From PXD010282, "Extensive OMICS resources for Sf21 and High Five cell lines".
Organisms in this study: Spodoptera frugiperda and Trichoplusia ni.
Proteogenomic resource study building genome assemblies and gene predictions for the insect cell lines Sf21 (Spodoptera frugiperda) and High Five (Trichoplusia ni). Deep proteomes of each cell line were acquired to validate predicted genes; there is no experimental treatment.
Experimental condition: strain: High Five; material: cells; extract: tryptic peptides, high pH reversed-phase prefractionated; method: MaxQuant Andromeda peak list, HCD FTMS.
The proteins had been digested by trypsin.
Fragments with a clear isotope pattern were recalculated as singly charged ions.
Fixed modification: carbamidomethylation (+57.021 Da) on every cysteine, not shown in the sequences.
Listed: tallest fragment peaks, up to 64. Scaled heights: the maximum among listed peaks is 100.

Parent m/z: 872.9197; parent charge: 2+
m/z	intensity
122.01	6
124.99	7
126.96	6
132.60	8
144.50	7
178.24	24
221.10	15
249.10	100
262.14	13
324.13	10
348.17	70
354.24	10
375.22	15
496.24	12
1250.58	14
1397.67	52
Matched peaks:
262.14 → y2 +DK
375.22 → y3 +L
1397.67 → y12
249.10 → b2 +[-17.0265]-QH
348.17 → b3 +V
221.10 → a2
Ranking:
- [-17.0265]-QHVFCNATQSTLLDK [0.90]
PTMs: cyclisation to pyroglutamate on the N-terminus | Molecular formula: C75H117N21O25S | Monoisotopic mass: 1743.8250 Da | Cleavages seen: 4 of 14 | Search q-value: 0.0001 | Neutral mass: 1743.825 Da | Order taken from the database: Q1-H2, F4-L12, D14-K15